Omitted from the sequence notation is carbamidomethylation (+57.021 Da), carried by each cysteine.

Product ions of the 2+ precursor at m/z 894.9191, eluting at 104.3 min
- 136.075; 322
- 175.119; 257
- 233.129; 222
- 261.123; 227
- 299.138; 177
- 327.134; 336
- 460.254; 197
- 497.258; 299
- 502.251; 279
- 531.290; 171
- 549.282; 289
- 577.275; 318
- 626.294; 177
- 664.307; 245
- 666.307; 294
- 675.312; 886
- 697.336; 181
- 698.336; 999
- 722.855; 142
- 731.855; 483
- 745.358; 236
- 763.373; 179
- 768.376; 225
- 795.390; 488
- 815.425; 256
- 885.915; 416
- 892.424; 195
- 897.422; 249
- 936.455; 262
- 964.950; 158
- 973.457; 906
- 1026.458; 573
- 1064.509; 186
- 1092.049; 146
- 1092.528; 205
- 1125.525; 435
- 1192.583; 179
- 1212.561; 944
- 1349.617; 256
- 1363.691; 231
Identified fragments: 175.119 [y1], 497.258 [y4], 626.294 [y5], 697.336 [y6], 768.376 [y7], 897.422 [y8], 1026.458 [y9], 1125.525 [y10], 1212.561 [y11], 1349.617 [y12], 675.312 [y12^2], 731.855 [y13^2], 327.134 [b2], 577.275 [b4], 664.307 [b5], 763.373 [b6], 892.424 [b7], 666.307 [y12-H2O^2], 722.855 [y13-H2O^2], 745.358 [b6-H2O], 299.138 [a2], 549.282 [a4], 885.915 [parent-H2O^2], 136.075 [immonium Y]
Match: YYLHSVEEAAEHNAR 0.99
Modified residues: none | Theoretical neutral mass: 1787.8227 Da | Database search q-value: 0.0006 | Observed mass: 1787.824 Da

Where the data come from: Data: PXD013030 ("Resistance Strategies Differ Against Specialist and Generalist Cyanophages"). Sample conditions: organism: Synechococcus; treatment: cyanophage infection. The enzyme used for digestion was trypsin. The instrument in this experiment was Q Exactive; ions were fragmented by HCD.